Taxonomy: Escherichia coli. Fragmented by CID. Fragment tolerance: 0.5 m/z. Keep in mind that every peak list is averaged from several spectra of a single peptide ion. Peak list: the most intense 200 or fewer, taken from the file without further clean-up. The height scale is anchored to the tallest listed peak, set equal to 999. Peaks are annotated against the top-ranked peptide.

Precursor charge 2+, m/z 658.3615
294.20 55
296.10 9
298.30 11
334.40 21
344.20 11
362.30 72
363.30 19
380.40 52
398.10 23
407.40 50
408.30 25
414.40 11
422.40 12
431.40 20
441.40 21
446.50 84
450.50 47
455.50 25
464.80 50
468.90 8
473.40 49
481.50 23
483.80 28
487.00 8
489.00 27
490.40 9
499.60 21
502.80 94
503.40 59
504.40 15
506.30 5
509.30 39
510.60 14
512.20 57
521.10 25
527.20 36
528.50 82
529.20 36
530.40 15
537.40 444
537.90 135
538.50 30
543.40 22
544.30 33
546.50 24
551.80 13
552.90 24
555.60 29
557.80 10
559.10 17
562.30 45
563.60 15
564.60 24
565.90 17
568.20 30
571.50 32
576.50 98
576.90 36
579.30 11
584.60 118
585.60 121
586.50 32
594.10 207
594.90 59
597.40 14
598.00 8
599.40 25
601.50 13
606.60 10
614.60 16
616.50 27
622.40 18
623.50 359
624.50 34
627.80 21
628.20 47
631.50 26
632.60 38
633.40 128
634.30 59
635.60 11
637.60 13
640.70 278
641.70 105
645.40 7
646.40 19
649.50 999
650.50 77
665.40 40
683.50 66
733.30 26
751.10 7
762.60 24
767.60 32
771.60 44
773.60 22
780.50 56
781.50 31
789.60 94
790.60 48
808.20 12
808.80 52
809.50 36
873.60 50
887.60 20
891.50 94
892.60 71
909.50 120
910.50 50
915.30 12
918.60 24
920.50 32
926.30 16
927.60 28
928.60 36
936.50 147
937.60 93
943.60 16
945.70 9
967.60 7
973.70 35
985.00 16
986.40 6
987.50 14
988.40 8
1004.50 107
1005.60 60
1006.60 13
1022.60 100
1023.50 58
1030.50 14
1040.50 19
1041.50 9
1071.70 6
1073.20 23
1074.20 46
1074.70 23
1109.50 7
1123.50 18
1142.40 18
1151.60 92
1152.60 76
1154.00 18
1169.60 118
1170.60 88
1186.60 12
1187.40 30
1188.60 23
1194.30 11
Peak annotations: 294.20 (y2 +FK) | 407.40 (y3 +L) | 633.40 (y5 +PE) | 789.60 (y6 +R) | 936.50 (y7 +F) | 537.40 (y8^2 +H) | 594.10 (y9^2 +I) | 527.20 (b4) | 683.50 (b5 +R) | 780.50 (b6 +P) | 909.50 (b7 +E) | 1022.60 (b8 +L) | 1169.60 (b9 +F) | 918.60 (y7-H2O) | 528.50 (y8-H2O^2) | 362.30 (b3-H2O) | 509.30 (b4-H2O) | 665.40 (b5-H2O) | 891.50 (b7-H2O) | 1004.50 (b8-H2O) | 1151.60 (b9-H2O) | 649.50 (prec-H2O^2) | 363.30 (b3-H2O 13C) | 634.30 (y5 13C) | 781.50 (b6 13C) | 790.60 (y6 13C) | 910.50 (b7 13C) | 937.60 (y7 13C) | 1023.50 (b8 13C) | 1170.60 (b9 13C)
Sequence: EIHFRPELFK
Reliability: 99%